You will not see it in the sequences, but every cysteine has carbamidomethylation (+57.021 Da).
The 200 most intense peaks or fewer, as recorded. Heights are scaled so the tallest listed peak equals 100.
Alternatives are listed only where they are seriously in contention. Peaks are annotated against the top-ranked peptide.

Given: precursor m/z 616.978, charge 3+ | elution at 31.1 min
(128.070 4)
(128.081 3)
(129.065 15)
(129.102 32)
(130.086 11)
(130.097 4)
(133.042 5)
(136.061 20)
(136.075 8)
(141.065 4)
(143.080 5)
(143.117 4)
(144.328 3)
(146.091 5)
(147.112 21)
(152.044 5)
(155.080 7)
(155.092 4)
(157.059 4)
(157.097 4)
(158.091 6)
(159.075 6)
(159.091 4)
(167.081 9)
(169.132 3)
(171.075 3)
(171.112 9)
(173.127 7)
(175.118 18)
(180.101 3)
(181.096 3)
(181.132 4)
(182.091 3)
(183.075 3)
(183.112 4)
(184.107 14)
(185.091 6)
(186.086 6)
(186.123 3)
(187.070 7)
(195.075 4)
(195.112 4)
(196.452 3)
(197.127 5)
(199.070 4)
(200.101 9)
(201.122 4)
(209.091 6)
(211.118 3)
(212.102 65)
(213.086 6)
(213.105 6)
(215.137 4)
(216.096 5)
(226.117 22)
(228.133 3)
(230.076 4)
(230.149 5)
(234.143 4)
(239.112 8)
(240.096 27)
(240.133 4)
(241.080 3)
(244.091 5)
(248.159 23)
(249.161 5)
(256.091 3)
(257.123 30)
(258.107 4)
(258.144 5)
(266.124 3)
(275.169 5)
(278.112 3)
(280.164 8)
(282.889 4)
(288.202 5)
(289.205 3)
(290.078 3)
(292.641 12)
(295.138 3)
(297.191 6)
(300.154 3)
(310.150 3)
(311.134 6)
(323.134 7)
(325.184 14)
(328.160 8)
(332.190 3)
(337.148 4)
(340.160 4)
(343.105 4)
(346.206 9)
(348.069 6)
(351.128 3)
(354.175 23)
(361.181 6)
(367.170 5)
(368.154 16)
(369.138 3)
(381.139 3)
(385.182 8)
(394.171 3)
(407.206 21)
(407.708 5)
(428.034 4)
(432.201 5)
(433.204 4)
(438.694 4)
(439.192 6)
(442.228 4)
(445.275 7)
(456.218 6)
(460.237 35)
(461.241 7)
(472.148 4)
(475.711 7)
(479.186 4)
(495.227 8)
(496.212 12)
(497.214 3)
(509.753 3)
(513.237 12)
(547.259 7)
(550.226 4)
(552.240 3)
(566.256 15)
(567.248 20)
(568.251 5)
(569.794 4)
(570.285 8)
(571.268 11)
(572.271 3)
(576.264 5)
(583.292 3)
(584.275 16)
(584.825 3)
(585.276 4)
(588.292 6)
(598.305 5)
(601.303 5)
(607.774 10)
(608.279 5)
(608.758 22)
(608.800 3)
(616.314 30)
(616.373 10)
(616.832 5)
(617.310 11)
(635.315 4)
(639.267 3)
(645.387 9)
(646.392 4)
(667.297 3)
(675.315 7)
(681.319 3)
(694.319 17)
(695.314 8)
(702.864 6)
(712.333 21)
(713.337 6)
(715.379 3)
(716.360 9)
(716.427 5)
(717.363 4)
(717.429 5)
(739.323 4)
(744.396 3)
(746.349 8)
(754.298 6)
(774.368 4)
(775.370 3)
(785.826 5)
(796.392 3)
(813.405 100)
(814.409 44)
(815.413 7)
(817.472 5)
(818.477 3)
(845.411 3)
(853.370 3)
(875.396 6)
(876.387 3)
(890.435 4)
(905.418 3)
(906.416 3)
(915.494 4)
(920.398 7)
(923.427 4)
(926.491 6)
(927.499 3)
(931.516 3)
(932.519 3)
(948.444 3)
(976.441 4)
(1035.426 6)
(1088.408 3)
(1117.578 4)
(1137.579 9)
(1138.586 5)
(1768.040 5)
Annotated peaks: 147.112 = y1, 248.159 = y2, 460.237 = y4, 588.292 = y5, 813.405 = y7, 407.206 = y7++, 926.491 = y8, 1137.579 = y10, 257.123 = b2, 385.182 = b3, 513.237 = b4, 584.275 = b5, 712.333 = b6, 923.427 = b8, 129.102 = y1-H2O, 130.086 = y1-NH3, 230.149 = y2-H2O, 442.228 = y4-H2O, 570.285 = y5-H2O, 571.268 = y5-NH3, 239.112 = b2-H2O, 240.096 = b2-NH3, 367.170 = b3-H2O, 368.154 = b3-NH3, 495.227 = b4-H2O, 496.212 = b4-NH3, 567.248 = b5-NH3, 694.319 = b6-H2O, 905.418 = b8-H2O, 184.107 = int. PN-CO, 185.091 = int. PD-CO, 200.101 = int. QA, 212.102 = int. PN, 213.086 = int. PD, 226.117 = int. QP, 228.133 = int. NI, 325.184 = int. PNI, 328.160 = int. QQA, 340.160 = int. QPN, 354.175 = int. PQQ, 456.218 = int. QQQA, 566.256 = int. PQQPD, 667.297 = int. PQQPDT, 213.105 = int. PN 13C, 249.161 = y2 13C, 407.708 = y7++ 13C, 461.241 = y4 13C, 497.214 = b4-NH3 13C, 568.251 = b5-NH3 13C, 572.271 = y5-NH3 13C, 585.276 = b5 13C, 713.337 = b6 13C, 814.409 = y7 13C, 815.413 = y7 13C2, 906.416 = b8-H2O 13C, 927.499 = y8 13C, 1138.586 = y10 13C
Assignment: QQQQAQPNIPQQPDTK
Certainty: 99%
Mods: none
Chemical formula: C77H125N25O28
Bond coverage: 11 of 15
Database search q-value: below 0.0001
Protein: ubiquitinyl hydrolase 1 (ATXN3, A0A671W4T9)
Protein positions: 312-327
Order not fixed by the main ion series: P7-N8, P10-Q11, P13-D14

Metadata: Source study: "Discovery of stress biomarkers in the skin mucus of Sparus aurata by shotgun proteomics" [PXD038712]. This sample is of Sparus aurata origin. Conditions of this sample: material: skin mucus; treatment: hypoxia. Peptides were generated by digestion with trypsin. MS used: Q Exactive.